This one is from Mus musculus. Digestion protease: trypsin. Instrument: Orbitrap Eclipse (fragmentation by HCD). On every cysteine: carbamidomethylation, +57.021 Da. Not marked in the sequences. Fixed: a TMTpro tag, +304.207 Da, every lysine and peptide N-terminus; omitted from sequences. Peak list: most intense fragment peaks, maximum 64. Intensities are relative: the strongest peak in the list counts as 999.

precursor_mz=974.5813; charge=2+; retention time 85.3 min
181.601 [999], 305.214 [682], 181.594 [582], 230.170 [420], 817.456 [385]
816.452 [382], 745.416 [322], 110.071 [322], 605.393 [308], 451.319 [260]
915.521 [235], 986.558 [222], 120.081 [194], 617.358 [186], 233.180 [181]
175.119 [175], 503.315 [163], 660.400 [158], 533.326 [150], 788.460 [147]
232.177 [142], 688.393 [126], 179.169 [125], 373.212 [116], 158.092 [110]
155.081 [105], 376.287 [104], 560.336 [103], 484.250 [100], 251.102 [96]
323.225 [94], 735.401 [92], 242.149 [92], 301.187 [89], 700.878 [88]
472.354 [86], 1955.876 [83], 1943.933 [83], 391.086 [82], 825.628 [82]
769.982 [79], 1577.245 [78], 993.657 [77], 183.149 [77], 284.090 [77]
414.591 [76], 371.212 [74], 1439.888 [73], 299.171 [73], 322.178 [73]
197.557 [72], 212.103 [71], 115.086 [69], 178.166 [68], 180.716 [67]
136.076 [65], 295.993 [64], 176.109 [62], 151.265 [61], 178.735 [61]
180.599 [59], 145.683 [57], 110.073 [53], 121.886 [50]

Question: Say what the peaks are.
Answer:
451.319	y1+
605.393	y3+
503.315	b2+
560.336	b3+
617.358	b4+
688.393	b5+
745.416	b6+
816.452	b7+
915.521	b8+
986.558	b9+
660.400	a5+
788.460	a7+
242.149	int. AVA
299.171	int. AGAV
305.214	intact tag
817.456	b7+ iso1

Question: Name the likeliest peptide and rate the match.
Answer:
#1 PTGGAGAVAMLIGPK 0.99